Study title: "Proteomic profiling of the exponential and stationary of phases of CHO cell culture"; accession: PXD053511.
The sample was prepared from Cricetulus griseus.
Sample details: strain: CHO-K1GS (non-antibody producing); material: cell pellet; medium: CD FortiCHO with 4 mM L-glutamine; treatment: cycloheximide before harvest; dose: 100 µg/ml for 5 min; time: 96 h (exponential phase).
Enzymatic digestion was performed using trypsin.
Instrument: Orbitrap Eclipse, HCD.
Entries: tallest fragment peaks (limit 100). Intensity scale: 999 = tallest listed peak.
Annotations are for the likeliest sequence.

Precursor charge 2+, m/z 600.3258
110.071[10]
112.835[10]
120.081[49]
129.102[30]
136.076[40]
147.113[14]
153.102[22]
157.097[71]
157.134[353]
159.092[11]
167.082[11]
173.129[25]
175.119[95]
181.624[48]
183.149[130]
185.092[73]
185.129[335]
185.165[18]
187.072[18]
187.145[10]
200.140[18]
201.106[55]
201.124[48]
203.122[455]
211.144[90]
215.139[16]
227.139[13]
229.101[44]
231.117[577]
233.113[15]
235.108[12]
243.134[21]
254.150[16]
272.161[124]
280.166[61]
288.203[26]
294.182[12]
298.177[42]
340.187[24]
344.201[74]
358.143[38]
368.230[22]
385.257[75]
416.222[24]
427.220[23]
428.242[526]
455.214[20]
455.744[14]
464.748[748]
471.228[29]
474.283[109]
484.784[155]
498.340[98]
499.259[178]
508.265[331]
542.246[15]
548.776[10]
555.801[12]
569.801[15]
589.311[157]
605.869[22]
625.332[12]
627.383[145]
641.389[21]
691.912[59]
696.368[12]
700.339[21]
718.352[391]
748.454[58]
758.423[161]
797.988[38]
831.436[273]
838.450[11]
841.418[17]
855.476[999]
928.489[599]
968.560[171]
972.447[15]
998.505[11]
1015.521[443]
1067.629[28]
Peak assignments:
- y1 +R, 175.119
- y2 +L, 288.203
- y3 +W, 474.283
- y4 +D, 589.311
- y5 +E, 718.352
- y6 +L, 831.436
- y6++, 416.222
- y7 +P, 928.489
- y7++, 464.748
- y8 +S, 1015.521
- y8++, 508.265
- b2 +AL, 185.129
- b3 +S, 272.161
- y5-H2O, 700.339
- y7-H2O++, 455.744
- y8-H2O++, 499.259
- y9-H2O++, 555.801
- b3-H2O, 254.150
- a2, 157.134
- int. SP-CO, 157.097
- int. SP-H2O, 167.082
- int. LS-CO, 173.129
- int. PL-CO, 183.149
- int. SP, 185.092
- int. LS, 201.124
- int. PL, 211.144
- int. LE-CO, 215.139
- int. LE, 243.134
- int. LSP-H2O, 280.166
- int. LSP, 298.177
- int. PLE, 340.187
- int. SPLE, 427.220
- int. PLED, 455.214
- immonium W, 159.092
Candidate peptides:
#1 ALSPLEDWLR (near certain)
Mods: none
Backbone bonds with an ion: 8 of 9
Order taken from the database: A1-L2
Likely also present: MVLPMELPIR (2+), giving b2 231.117, b3 344.201, y3 385.257, y4 498.340, y5 627.383, y6 758.423, y7 855.476, y8 968.560, y9 1067.629